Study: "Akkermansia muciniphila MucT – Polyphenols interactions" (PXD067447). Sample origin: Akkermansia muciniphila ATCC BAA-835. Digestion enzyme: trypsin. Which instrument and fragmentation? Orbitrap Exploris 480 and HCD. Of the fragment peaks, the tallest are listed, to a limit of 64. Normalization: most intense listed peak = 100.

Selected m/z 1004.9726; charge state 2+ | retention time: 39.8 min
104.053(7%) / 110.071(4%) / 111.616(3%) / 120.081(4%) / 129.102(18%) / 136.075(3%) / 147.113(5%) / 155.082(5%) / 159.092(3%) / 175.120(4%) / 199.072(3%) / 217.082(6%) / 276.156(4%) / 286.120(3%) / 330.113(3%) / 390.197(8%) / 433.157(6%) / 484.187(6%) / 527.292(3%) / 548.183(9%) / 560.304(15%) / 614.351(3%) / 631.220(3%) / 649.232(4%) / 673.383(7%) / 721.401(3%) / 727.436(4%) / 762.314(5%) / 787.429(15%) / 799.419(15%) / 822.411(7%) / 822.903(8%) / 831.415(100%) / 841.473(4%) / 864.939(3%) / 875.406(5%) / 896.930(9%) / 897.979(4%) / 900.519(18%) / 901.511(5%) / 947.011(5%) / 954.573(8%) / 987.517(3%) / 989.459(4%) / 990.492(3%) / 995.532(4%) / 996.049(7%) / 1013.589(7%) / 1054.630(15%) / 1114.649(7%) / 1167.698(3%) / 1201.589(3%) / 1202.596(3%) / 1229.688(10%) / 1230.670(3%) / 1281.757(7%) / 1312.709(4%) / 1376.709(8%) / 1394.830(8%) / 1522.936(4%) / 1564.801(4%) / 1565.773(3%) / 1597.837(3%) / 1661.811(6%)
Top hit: ESMPGM[+15.9949]MDTILNLGLNEK
Estimated confidence: medium, 75%
Alternative assignments: ESMPGMM[+15.9949]DTILNLGLNEK (very low, 25%)
From protein: Pyruvate, phosphate dikinase (Amuc_1974, B2UNS1)
Taxon: Akkermansia muciniphila
Precursor neutral mass: 2007.931 Da
Interpreted peaks (top candidate):
| m/z | ion |
|---|---|
| 147.113 | y1 |
| 276.156 | y2 |
| 390.197 | y3 |
| 560.304 | y5 |
| 673.383 | y6 |
| 787.429 | y7 |
| 900.519 | y8 |
| 1013.589 | y9 |
| 1114.649 | y10 |
| 1229.688 | y11 |
| 1661.811 | y15 |
| 831.415 | y15++ |
| 896.930 | y16++ |
| 217.082 | b2 |
| 649.232 | b6 |
| 129.102 | y1-H2O |
| 799.419 | y15-CH4SO++ |
| 822.411 | y15-H2O++ |
| 822.903 | y15-NH3++ |
| 864.939 | y16-CH4SO++ |
| 199.072 | b2-H2O |
| 330.113 | b3-H2O |
| 484.187 | b5-H2O |
| 631.220 | b6-H2O |
| 155.082 | internal PG |
| 286.120 | internal MPG |
| 433.157 | internal MPGM[+15.9949] |
| 548.183 | internal PGM[+15.9949]MD |
| 104.053 | imm M |